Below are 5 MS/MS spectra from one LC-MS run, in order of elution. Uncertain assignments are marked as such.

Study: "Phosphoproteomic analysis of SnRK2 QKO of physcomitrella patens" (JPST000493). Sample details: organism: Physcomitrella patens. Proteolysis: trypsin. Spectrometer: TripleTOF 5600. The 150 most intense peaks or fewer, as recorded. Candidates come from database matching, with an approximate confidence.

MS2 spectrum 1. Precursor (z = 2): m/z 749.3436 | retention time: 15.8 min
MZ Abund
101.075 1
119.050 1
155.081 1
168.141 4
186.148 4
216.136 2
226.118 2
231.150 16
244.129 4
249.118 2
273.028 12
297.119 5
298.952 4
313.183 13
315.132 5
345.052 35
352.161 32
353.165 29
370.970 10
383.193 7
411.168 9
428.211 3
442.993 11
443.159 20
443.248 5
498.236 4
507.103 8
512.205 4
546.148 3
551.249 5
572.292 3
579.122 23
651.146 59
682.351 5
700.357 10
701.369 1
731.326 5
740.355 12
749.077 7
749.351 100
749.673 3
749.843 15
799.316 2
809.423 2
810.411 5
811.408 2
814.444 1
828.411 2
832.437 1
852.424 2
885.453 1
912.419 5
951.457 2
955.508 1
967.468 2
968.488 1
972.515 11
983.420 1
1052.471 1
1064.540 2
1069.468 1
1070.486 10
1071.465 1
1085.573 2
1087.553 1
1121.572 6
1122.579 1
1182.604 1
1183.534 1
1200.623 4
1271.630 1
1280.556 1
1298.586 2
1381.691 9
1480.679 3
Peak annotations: y3 +PS[Phospho]K at 411.168; y4 +T at 512.205; y7 +ESA at 799.316; y8 +L at 912.419; y10 +SA at 1070.486; y12 +DI at 1298.586; b3 +QAD at 315.132; b4 +I at 428.211; b8 at 828.411; y2-H3PO4 at 216.136; y3-H3PO4 at 313.183; y8-H3PO4 at 814.444; y9-H3PO4 at 885.453; y10-H3PO4 at 972.515; y10-H2O at 1052.471; y11-H3PO4 at 1085.573; y12-H3PO4 at 1200.623; y12-H2O at 1280.556; y13-H3PO4 at 1271.630; b3-H2O at 297.119; b7-NH3 at 682.351; b8-H2O at 810.411; b10-H2O at 968.488; parent-H3PO4++ at 700.357; parent-H2O++ at 740.355; parent++ at 749.351; b8-H2O isotope at 811.408
Candidate sequences:
* QADISALESATPS[Phospho]K [0.98]
Formula: C59H101N16O27P
Precursor mass error: -2.2 ppm
Bonds covered: 8 of 13

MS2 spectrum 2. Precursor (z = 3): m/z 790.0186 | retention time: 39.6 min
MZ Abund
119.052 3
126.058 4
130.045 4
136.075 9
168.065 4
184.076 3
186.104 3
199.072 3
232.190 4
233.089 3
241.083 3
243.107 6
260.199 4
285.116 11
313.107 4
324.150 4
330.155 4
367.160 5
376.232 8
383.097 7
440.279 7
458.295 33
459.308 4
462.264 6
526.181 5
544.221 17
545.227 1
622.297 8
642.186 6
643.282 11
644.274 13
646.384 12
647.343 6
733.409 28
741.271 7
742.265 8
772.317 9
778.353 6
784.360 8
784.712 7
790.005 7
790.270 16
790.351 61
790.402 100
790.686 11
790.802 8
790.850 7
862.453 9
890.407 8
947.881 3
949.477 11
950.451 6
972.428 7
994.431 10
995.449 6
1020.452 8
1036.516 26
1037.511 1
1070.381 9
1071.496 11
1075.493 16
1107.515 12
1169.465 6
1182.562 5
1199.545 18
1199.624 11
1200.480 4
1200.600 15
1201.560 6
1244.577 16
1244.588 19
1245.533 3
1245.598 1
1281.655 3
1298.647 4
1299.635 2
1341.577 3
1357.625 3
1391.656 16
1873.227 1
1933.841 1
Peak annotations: y2 +LK at 260.199; y4 +PT at 458.295; y6 +ST at 646.384; y7 +S at 733.409; y8 +E at 862.453; y9 +S at 949.477; y10 +S at 1036.516; y12 +VY at 1298.647; b3 +SQS[Phospho] at 383.097; b6 +MGA at 642.186; b7 +V at 741.271; b10 +SNQ at 1070.381; b11 +V at 1169.465; y4-H2O at 440.279; y11-NH3 at 1182.562; b2-NH3 at 199.072; b3-H3PO4 at 285.116; b6-H3PO4 at 544.221; b7-H3PO4 at 643.282; b10-H3PO4 at 972.428; b11-H3PO4 at 1071.496; int. NQ at 243.107; Y immonium at 136.075; b6-H3PO4 isotope at 545.227; y10 isotope at 1037.511
Candidate sequences:
* SQS[Phospho]MGAVSNQVYSSESSTPTLK [0.50]
* S[Phospho]QSMGAVSNQVYSSESSTPTLK [0.45]
These differ only in where the modification sits.

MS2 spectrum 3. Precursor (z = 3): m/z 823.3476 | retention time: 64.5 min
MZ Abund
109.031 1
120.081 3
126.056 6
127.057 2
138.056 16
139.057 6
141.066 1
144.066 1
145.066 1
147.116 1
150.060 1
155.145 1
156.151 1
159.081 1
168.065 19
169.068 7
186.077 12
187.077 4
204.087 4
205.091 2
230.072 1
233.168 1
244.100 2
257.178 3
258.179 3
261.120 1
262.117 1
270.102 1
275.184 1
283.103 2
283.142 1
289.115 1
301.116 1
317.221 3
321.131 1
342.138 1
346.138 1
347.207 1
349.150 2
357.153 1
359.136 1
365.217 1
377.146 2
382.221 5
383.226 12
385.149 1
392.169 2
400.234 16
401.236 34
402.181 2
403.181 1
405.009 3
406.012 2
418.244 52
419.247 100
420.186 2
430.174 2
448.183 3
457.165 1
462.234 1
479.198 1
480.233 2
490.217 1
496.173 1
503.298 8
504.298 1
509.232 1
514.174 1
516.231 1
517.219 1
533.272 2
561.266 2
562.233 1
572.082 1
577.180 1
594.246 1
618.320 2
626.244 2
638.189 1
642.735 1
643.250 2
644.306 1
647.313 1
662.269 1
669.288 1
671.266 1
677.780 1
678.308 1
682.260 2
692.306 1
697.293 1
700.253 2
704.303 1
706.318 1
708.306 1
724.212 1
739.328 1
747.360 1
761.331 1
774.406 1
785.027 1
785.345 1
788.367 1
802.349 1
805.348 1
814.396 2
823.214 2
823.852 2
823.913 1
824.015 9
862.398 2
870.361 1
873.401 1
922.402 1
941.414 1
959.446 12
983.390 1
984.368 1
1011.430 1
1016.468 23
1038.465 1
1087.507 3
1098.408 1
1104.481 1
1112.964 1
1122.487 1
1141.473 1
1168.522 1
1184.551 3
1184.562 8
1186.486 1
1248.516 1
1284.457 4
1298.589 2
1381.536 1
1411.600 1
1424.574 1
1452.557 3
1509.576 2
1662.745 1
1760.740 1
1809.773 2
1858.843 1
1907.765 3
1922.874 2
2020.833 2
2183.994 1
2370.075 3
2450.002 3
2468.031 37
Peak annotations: y3 +GIK at 317.221; y4 +W at 503.298; y5 +D at 618.320; y6 +E at 747.360; y7 +D at 862.398; y8 +P at 959.446; y8++ at 480.233; y9 +G at 1016.468; y10 +A at 1087.507; y11 +P at 1184.562; y12 +N at 1298.589; y16 at 1760.740; y17 +M[Oxidation] at 1907.765; y18 +I at 2020.833; y20++ +GF at 1112.964; y21++ +G at 1141.473; b4 at 301.116; b5 +F at 448.183; b6 +I at 561.266; b7 +M[Oxidation] at 708.306; b12 at 1284.457; b12++ at 642.735; b13 +P at 1381.536; b14 +A at 1452.557; b15 +G at 1509.576; y15-H3PO4++ at 788.367; y16-H3PO4 at 1662.745; y17-H3PO4 at 1809.773; y18-H3PO4 at 1922.874; y21-H3PO4 at 2183.994; b4-H2O at 283.103; b5-H2O at 430.174; b7-CH4SO at 644.306; b12-H3PO4 at 1186.486; b13-H2O++ at 682.260; b15-H3PO4 at 1411.600; b15-H3PO4++ at 706.318; a5 at 420.186; a6 at 533.272; a14 at 1424.574; parent at 2468.031; int. GGF at 262.117; int. NPA at 283.142; int. DWG at 359.136; int. DGGF at 377.146; int. PDEDWG at 700.253; F immonium at 120.081; y4 isotope at 504.298
Candidate sequences:
* ADGGFIM[Oxidation]SAS[Phospho]HNPAGPDEDWGIK [0.55]
* ADGGFIM[Oxidation]S[Phospho]ASHNPAGPDEDWGIK [0.40]
These differ only in where the modification sits.

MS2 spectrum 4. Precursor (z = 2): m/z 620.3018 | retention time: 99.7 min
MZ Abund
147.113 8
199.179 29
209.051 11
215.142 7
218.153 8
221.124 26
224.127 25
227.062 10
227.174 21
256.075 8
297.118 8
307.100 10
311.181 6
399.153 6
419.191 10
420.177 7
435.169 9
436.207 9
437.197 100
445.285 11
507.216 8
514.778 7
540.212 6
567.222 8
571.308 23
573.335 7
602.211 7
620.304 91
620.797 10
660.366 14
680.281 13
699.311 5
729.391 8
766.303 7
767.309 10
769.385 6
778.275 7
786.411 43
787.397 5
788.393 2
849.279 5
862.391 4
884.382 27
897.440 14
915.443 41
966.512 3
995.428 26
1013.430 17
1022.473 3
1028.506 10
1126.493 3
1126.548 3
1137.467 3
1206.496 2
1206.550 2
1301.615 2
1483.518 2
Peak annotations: y1 +K at 147.113; y2 +A at 218.153; y4 +NL at 445.285; y5 +Q at 573.335; y6 +S at 660.366; y8 +GS[Phospho] at 884.382; y9 +E at 1013.430; y9++ at 507.216; y10 +L at 1126.493; b2 +LL at 227.174; b9 at 1022.473; y7-H3PO4 at 729.391; y8-H3PO4 at 786.411; y9-H3PO4 at 915.443; y9-H2O at 995.428; y10-H3PO4++ at 514.778; a2 at 199.179; parent-H3PO4++ at 571.308; parent++ at 620.304
Candidate sequences:
* LLEGS[Phospho]SQNLAK [0.95]
Formula: C49H87N14O21P
Precursor mass error: -1.4 ppm
Bonds covered: 8 of 10

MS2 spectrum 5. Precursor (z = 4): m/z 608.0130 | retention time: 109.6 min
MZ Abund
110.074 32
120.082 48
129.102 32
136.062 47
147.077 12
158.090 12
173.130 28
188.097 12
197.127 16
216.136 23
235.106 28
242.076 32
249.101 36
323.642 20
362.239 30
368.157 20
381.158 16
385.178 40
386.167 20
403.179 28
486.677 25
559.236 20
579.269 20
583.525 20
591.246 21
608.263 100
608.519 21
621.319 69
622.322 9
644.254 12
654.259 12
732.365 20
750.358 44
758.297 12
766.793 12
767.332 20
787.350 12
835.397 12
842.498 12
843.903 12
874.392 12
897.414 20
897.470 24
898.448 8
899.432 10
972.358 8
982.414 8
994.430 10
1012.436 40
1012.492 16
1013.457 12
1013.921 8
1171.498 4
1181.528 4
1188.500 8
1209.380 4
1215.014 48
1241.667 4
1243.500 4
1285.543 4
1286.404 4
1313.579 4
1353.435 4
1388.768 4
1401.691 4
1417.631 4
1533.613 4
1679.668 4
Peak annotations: y3 +SKK at 362.239; y6 +GSD at 621.319; y7 +E at 750.358; y8 +F at 897.414; y9 +D at 1012.436; y19++ at 1013.921; b3 +HQH at 403.179; b8 at 972.358; b8++ at 486.677; b14++ at 766.793; b15 +F at 1679.668; y1-H2O at 129.102; y7-H2O at 732.365; y9-H2O at 994.430; b2-NH3 at 249.101; b3-H2O at 385.178; b5-H2O at 559.236; b6-H3PO4++ at 323.642; b8-H3PO4 at 874.392; b14-NH3++ at 758.297; parent-H3PO4++++ at 583.525; parent++ at 1215.014; H immonium at 110.074; F immonium at 120.082; y6 isotope at 622.322
Candidate sequences:
* HQHSSS[Phospho]LDGSTSLDFEGSDSKK [0.45]
* HQHS[Phospho]SSLDGSTSLDFEGSDSKK [0.25]
* HQHSS[Phospho]SLDGSTSLDFEGSDSKK [0.15]
These differ only in where the modification sits.